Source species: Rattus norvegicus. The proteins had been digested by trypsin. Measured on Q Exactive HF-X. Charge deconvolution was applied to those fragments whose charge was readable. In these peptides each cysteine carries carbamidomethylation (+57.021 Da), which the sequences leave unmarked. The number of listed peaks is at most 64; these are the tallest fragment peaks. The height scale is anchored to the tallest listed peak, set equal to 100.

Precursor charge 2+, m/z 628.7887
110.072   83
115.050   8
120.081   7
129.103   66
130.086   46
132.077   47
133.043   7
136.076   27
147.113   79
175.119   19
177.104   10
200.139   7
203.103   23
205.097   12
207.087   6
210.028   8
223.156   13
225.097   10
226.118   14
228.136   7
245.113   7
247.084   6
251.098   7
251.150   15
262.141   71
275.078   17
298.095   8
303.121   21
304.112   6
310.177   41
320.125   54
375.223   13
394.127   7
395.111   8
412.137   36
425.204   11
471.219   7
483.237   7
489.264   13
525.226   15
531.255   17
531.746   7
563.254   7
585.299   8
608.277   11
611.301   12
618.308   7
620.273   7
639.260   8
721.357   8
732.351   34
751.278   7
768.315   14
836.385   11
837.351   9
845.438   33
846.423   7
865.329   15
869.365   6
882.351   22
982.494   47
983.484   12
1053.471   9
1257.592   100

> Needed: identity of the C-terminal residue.
K = lysine.

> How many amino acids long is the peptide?
Residue count: 10.

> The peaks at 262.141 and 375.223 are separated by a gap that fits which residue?
The distance between the peaks is 113.082, which fits the residue mass of leucine or isoleucine (L/I), 113.084.

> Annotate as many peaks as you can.
110.072 immonium H, 129.103 y1-H2O, 130.086 y1-NH3, 133.043 immonium C(cam), 147.113 y1, 200.139 int(LN-CO), 223.156 int(HL-CO), 228.136 int(LN), 245.113 y2-NH3, 247.084 a2, 251.150 int(HL), 262.141 y2, 275.078 b2, 298.095 int(CH), 375.223 y3, 394.127 b3-H2O, 395.111 b3-NH3, 412.137 b3, 471.219 int(LNEN), 483.237 y8-NH3++, 489.264 y4, 525.226 b4, 563.254 y9-NH3++, 618.308 y5, 620.273 precursor-NH3++, 639.260 b5, 732.351 y6, 751.278 b6-NH3, 768.315 b6, 845.438 y7, 865.329 b7-NH3, 882.351 b7, 982.494 y8

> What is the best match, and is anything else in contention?
NCHLNENIDK
How sure: 0.99
Other candidates: none in contention

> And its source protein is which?
Isopentenyl-diphosphate Delta-isomerase 1 (Idi1, O35760), residues 38 to 47.

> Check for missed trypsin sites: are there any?
No, none.